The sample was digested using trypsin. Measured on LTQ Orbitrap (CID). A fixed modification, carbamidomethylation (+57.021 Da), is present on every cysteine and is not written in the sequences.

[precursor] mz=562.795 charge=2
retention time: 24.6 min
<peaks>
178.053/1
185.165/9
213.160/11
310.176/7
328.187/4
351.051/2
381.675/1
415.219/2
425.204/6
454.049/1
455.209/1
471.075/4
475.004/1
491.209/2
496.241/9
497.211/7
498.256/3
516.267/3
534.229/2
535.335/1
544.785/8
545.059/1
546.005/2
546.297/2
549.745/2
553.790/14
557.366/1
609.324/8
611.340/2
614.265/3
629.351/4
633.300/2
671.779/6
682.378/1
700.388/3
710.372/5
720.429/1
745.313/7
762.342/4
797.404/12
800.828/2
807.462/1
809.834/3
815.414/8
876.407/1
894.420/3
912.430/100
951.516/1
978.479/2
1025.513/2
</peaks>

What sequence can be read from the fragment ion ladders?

Precursor neutral mass is 1123.575 Da (m/z 562.795, charge state 2+).

The y-ion series, read from the C-terminus, with a start of 19.018 (water plus a proton):
y2 310.176: +291.158 = perhaps K + Y (order unknown)
y3 425.204: +115.028 = D
y4 496.241: +71.037 = A
y5 609.324: +113.083 = L/I
y6 710.372: +101.048 = T
y7 797.404: +87.032 = S
y8 912.430: +115.026 = D
y9 1025.513: +113.083 = L/I
Mass difference, last y ion to MH+: 99.07 = V

The b-ion series, read from the N-terminus, with a start of 1.007 (one proton):
b2 213.160: +212.153 = perhaps L/I + V (order unknown)
b3 328.187: +115.027 = D
b4 415.219: +87.032 = S
b5 516.267: +101.048 = T
b6 629.351: +113.084 = L/I
b7 700.388: +71.037 = A
b8 815.414: +115.026 = D
b9 978.479: +163.065 = Y
From the last b ion to the whole peptide (MH+, less water): 128.09 = K

Match: VIDSTLADYK, calculated mass 1123.576 Da. Note that the steps do not separate L from I.

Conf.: 99%
Labelled peaks: 185.165: a2 | 213.160: b2 | 310.176: y2 | 328.187: b3 | 415.219: b4 | 425.204: y3 | 496.241: y4 | 498.256: b5-H2O | 516.267: b5 | 553.790: parent-H2O++ | 609.324: y5 | 611.340: b6-H2O | 629.351: b6 | 682.378: b7-H2O | 700.388: b7 | 710.372: y6 | 797.404: y7 | 815.414: b8 | 894.420: y8-H2O | 912.430: y8 | 978.479: b9 | 1025.513: y9